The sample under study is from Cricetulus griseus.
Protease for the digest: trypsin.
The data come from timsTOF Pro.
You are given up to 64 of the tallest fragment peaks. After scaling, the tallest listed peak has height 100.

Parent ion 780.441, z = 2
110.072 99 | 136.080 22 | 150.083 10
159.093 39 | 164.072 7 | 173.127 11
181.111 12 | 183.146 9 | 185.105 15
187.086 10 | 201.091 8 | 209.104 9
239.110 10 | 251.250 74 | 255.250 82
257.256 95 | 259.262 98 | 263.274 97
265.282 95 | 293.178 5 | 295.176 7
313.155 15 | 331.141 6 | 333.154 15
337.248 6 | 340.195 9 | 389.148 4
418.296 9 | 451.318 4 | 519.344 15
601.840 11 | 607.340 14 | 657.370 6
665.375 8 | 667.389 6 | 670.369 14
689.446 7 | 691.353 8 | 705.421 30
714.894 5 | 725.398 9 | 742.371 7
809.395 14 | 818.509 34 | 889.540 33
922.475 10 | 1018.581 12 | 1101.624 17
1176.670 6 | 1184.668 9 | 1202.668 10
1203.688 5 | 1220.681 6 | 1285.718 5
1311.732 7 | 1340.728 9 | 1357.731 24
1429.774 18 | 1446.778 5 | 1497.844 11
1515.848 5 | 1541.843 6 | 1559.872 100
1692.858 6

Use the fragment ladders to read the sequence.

Charge 2+ and m/z 780.441 put the neutral mass of the precursor at 1558.867 Da.

Take a proton (1.007) as the start and read the b series from the N-terminus:
b1 418.296: +417.289 = L/I with the terminal +304.21
b2 519.344: +101.048 = T
b3 705.421: +186.077 = W
b4 818.509: +113.088 = L/I
b5 889.540: +71.031 = A
b6 1018.581: +129.041 = E
b8 1220.681: +202.100 = a mass that would fit T + T
b9 1357.731: +137.050 = H
From: last b ion; to: whole peptide (MH+ - H2O); difference: 184.13 = a mass that would fit A + L/I

That gives [TMTpro]-LTWLAE[202.100]H[184.13]; these steps do not settle the rest. Each L may be isoleucine.

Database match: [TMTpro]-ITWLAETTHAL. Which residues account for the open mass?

TT weighs 202.095, for the gap of 202.100.
AL weighs 184.121, for the gap of 184.13.
Its calculated mass is 1558.868 Da, and the precursor gives 1558.867.

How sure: 99%
Peaks accounted for: 110.07 -> imm H, 159.09 -> imm W, 340.20 -> y3, 418.30 -> b1, 519.34 -> b2, 670.37 -> b9-H2O^2, 705.42 -> b3, 714.89 -> b10^2, 742.37 -> y7, 818.51 -> b4, 889.54 -> b5, 1018.58 -> b6, 1101.62 -> b7-H2O, 1202.67 -> b8-H2O, 1220.68 -> b8, 1357.73 -> b9, 1559.87 -> precursor